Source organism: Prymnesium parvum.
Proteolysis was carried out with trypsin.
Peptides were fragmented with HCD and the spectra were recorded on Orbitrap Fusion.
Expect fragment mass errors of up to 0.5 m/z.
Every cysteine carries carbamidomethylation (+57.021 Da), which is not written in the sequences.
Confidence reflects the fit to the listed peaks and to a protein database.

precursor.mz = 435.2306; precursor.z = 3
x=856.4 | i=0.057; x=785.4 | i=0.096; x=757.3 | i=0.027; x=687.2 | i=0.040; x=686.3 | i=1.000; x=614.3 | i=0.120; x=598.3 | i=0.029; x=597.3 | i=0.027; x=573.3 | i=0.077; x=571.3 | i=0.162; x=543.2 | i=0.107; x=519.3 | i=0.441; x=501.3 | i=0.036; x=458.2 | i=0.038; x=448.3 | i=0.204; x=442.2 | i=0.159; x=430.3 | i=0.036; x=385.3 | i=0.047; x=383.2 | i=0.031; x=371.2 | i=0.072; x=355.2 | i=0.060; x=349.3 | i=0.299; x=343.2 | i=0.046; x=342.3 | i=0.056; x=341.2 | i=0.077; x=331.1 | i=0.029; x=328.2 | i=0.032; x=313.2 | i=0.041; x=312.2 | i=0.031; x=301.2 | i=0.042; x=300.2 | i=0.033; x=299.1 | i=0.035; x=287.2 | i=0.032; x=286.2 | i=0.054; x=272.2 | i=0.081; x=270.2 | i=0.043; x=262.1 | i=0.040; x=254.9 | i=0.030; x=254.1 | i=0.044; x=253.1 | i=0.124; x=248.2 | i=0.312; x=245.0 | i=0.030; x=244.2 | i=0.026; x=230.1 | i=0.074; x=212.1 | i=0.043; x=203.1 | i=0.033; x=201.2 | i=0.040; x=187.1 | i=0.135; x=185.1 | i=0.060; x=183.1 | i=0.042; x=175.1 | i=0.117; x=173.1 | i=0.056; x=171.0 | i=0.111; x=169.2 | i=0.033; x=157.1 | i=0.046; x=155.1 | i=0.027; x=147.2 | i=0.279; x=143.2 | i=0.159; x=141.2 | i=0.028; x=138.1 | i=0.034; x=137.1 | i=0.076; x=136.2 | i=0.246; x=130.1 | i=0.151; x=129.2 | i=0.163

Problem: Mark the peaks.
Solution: y_1-H2O at 129.2, y_1 at 147.2, y_3++ at 175.1, y_2-H2O at 230.1, y_2 at 248.2, b_2-NH3 at 253.1, b_2 at 270.2, y_3 at 349.3, b_3 at 385.3, y_4-H2O at 430.3, b_4 at 442.2, y_4 at 448.3, y_5 at 519.3, b_5 at 571.3, b_6 at 686.3, b_6 M+1 at 687.2, b_7 at 785.4, b_8 at 856.4

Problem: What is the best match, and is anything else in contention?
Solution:
- IRDGEDVAVTTK, high

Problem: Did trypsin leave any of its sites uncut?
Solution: Missed after R2; count 1.

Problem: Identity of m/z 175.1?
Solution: m/z 175.1 corresponds to y_3++, i.e. the last 3 residues (TTK), charge 2+.

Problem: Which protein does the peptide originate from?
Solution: DNA/RNA-binding protein Alba-like domain-containing protein (AB1Y20_000557, A0AB34KAF1), residues 196 to 207.